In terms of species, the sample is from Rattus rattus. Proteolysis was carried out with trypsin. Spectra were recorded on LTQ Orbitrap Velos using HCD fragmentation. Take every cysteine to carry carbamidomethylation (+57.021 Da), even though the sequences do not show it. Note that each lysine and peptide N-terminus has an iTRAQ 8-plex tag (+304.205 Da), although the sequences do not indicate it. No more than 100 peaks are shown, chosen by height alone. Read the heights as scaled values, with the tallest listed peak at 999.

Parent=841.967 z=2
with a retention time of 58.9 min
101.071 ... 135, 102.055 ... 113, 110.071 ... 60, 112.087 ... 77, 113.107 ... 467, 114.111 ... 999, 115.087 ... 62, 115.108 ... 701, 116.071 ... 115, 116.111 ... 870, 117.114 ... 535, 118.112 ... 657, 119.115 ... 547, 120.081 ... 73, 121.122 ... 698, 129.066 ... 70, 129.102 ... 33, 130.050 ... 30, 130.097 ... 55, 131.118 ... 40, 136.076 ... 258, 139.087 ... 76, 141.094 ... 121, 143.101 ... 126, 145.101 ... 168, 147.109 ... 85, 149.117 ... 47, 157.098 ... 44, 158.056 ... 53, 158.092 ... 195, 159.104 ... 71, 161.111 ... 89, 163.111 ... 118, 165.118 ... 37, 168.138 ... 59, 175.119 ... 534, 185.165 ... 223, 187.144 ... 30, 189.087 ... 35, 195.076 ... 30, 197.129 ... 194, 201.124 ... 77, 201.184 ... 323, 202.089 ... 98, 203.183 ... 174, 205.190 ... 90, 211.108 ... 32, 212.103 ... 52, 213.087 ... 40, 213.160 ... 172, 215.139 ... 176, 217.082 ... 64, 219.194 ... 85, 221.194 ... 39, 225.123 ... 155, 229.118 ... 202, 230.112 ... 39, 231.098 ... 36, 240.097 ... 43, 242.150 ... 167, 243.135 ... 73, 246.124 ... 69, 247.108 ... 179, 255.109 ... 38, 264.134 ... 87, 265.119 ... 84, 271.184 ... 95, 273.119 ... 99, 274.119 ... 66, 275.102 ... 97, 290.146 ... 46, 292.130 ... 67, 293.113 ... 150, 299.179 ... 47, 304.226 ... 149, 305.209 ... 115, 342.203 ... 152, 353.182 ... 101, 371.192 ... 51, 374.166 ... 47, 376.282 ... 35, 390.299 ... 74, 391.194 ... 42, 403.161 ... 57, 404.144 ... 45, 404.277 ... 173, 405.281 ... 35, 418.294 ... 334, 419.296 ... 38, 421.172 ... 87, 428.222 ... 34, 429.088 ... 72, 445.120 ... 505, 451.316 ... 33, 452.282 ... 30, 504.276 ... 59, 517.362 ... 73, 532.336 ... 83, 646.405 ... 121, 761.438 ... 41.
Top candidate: LVEIQYELTDR 0.99
Chemical formula: C68[13C]7H123N18[15N]O24 | Theoretical neutral mass: 1681.9194 Da | Intensity explained: 56% | Bond coverage: 7 of 10 | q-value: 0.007 | Source protein: ARF GTPase-activating protein GIT2 (Git2, Q66H91) | Position in protein: 219-229 | Precursor neutral mass: 1681.919 Da | Order not fixed by the main ion series: I4-E7
Interpreted peaks:
immonium Q 101.071
immonium E 102.055
immonium R-NH3 112.087
reporter 113.107
reporter 114.111
reporter 115.108
reporter 116.111
reporter 117.114
reporter 118.112
reporter 119.115
reporter 121.122
immonium Y 136.076
y1-NH3 158.092
y1 175.119
y2-NH3 273.119
y2 290.146
tag ion 305.209
internal-VEI 342.203
internal-EIQ-H2O 353.182
internal-EIQ 371.192
y3-NH3 374.166
a1 390.299
y3 391.194
internal-QYE-H2O 403.161
b1 418.294
b1 iso1 419.296
internal-QYE 421.172
y4 504.276
b2 517.362
b3 646.405